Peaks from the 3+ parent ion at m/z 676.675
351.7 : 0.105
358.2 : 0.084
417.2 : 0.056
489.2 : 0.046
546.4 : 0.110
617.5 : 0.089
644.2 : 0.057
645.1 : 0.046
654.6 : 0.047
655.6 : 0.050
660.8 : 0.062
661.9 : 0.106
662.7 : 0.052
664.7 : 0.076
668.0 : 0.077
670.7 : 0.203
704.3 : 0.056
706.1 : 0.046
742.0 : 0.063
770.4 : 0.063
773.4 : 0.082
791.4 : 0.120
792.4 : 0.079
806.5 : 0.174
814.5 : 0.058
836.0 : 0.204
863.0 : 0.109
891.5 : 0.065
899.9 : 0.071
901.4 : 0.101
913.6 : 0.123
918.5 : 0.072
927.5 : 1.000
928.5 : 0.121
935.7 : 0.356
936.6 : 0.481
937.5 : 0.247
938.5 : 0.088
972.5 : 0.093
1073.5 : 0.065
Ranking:
  [TMT6plex]-QMQSSFTASERELER (very strong)
Molecular formula: C81[13C]4H139N24[15N]O30S
Share of listed intensity explained: 56%
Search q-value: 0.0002
Protein's organism: Mus musculus
Order not fixed by the main ion series: F6-A8, S9-E10
Fragment matches: 417.2 (y3), 546.4 (y4), 351.7 (y5++), 918.5 (y7), 770.4 (y13++), 836.0 (y14++), 358.2 (b1), 489.2 (b2), 617.5 (b3), 704.3 (b4), 791.4 (b5), 742.0 (b11++), 806.5 (b12++), 863.0 (b13++), 927.5 (b14++), 814.5 (y6-NH3), 972.5 (y8-NH3), 1073.5 (y9-NH3), 773.4 (b5-H2O), 670.7 (precursor-H2O+++), 792.4 (b5 isotope)

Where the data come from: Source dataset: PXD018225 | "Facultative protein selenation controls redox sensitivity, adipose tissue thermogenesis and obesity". Organism: Mus musculus. Digested with trypsin. The measurements used LTQ Orbitrap Velos as the mass spectrometer and CID for fragmentation. MS2 resolution: low (0.5 m/z tolerance).